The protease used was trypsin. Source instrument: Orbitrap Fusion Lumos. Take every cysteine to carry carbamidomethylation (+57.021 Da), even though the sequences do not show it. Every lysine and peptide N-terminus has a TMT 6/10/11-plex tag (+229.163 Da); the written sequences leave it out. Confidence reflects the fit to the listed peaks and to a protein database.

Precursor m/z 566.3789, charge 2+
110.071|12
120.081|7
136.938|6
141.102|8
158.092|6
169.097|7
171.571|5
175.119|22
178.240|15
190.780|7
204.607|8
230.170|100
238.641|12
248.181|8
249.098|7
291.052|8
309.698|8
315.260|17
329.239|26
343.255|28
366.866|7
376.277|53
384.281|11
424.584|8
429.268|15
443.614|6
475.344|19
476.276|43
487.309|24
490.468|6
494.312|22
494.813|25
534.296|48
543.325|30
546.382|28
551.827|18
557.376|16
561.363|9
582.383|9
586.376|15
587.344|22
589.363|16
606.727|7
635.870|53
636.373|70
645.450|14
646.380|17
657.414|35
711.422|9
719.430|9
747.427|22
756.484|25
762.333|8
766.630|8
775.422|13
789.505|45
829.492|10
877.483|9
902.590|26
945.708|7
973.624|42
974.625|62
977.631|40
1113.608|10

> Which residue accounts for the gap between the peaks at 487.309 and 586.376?
The gap equals 99.067 and corresponds to valine (V), which has a residue mass of 99.068.

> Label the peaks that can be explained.
m/z 376.28: y1
m/z 475.34: y2
m/z 546.38: y3
m/z 645.45: y4
m/z 789.51: y6
m/z 343.26: b1
m/z 487.31: b3
m/z 586.38: b4
m/z 657.41: b5
m/z 756.48: b6
m/z 315.26: a1
m/z 557.38: precursor-H2O 2+
m/z 230.17: whole tag

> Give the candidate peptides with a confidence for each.
#1 LGSVAVK, 98%

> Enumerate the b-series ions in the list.
b1, b3, b4, b5 and b6.

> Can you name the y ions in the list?
y1, y2, y3, y4 and y6.

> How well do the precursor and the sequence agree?
Compared with the calculated m/z (566.3787), the error amounts to +0.3 ppm.